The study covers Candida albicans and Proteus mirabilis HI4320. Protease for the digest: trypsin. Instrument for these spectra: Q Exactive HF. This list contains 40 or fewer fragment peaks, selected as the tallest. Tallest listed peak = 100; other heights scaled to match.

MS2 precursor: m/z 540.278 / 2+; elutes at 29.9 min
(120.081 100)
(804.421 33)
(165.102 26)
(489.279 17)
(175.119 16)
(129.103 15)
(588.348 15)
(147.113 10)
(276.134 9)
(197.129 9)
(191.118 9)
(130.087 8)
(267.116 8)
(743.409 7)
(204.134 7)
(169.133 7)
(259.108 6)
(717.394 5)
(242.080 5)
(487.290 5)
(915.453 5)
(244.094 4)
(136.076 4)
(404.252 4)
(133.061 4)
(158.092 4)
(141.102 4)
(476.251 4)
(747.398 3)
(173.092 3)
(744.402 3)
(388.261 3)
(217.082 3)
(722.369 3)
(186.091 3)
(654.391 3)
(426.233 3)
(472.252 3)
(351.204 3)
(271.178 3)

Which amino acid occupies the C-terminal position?
Arginine [R].

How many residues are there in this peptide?
10 residues long.

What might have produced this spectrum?
FQSEVGGSLR
Confidence in the match: secure

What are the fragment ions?
175.119 y1, 489.279 y5, 588.348 y6, 717.394 y7, 804.421 y8, 276.134 b2, 158.092 y1-NH3, 271.178 y2-NH3, 472.252 y5-NH3, 915.453 y9-NH3, 259.108 b2-NH3, 217.082 int. SE, 120.081 imm. F

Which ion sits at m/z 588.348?
The ion at m/z 588.348 is y6, corresponding to the last 6 residues (VGGSLR), charge 1+.

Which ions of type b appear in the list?
b2.

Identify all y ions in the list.
y1, y5, y6, y7 and y8.

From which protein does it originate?
NADH-quinone oxidoreductase (nuoG, B4EZC5, Proteus mirabilis), residues 771 to 780.